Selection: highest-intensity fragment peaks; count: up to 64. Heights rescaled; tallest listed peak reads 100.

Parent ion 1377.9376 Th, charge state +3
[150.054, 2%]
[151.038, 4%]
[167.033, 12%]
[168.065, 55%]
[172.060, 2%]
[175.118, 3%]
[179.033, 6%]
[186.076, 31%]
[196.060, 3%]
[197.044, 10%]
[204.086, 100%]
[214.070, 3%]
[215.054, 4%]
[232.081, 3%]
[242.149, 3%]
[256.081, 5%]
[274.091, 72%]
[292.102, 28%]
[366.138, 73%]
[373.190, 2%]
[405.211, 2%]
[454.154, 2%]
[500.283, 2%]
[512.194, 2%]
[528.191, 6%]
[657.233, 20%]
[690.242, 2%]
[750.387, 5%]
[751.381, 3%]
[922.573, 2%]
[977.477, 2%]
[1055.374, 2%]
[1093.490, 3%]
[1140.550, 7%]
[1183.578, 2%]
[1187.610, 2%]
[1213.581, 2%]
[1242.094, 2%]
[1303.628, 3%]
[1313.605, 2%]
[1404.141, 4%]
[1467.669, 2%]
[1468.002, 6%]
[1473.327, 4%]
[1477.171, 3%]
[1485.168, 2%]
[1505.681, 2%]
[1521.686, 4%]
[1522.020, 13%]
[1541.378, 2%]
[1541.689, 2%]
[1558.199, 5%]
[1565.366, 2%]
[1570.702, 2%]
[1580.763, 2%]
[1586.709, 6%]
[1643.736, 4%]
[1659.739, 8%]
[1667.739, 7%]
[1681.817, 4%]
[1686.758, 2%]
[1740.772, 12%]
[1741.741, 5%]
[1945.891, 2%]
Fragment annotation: y1 +R 175.118, b2 +IQ 242.149, b3 +M 373.190, b9 977.477, b11 +PL 1187.610, HexNAc-2H2O oxonium 168.065, HexNAc-H2O oxonium 186.076, HexNAc oxonium 204.086, HexHexNAc oxonium 366.138, HexHexNAcFuc oxonium 512.194, Hex2HexNAc oxonium 528.191, Y1++ 1140.550, Y1+Fuc++ 1213.581, Y2++ 1242.094, Y4++ 1404.141, Y5++ 1485.168
First choice: IQMLSFAGEPLPQNSSMAR carrying about 2054 Da of N-glycan of unsettled composition, taking the precursor as the M+1 isotope peak, 90%

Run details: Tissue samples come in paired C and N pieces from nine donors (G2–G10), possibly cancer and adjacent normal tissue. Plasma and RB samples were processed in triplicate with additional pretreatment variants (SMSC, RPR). Protease: trypsin. Tandem mass spectra were obtained by HCD.